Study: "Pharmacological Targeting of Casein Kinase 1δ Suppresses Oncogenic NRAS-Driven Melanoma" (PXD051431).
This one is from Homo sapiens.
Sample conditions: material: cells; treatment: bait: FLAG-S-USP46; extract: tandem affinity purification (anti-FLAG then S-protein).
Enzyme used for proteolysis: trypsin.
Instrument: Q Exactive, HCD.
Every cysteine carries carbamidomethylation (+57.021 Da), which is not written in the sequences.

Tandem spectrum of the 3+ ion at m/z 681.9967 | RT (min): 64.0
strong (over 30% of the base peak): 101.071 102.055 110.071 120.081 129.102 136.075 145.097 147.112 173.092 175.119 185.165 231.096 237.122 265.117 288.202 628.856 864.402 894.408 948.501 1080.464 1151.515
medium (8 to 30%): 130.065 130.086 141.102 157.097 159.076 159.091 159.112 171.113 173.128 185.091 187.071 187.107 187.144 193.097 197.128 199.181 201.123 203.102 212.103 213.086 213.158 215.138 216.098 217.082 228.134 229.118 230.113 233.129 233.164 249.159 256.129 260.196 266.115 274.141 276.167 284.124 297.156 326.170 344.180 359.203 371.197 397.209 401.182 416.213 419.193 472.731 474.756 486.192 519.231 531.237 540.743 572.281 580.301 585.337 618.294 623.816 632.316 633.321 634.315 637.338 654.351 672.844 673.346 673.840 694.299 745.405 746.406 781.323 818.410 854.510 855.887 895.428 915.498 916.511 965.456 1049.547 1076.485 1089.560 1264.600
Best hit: TATYITELAN[+0.9840]ALSYCHSK, high, 99%
Modified residues: deamidation on N10
Molecular formula: C89H138N22O31S
Theoretical neutral mass: 2042.9619 Da
Precursor mass error: +3.1 ppm
Matched intensity: 32%
Taxon: Homo sapiens
Precursor neutral mass: 2042.968 Da
Peak identities: 102.055 [imm. E], 110.071 [imm. H], 129.102 [y1-H2O+], 130.086 [y1-NH3+], 136.075 [imm. Y], 145.097 [a2+], 147.112 [y1+], 173.092 [b2+], 256.129 [b3-H2O+], 274.141 [b3+], 326.170 [internal-ITE-H2O], 344.180 [internal-ITE], 371.197 [y3+], 419.193 [b4-H2O+], 531.237 [y4+], 540.743 [y9++], 633.321 [b6-H2O+], 694.299 [y5+], 781.323 [y6+], 894.408 [y7+], 965.456 [y8+], 1080.464 [y9+], 1151.515 [y10+], 1264.600 [y11+]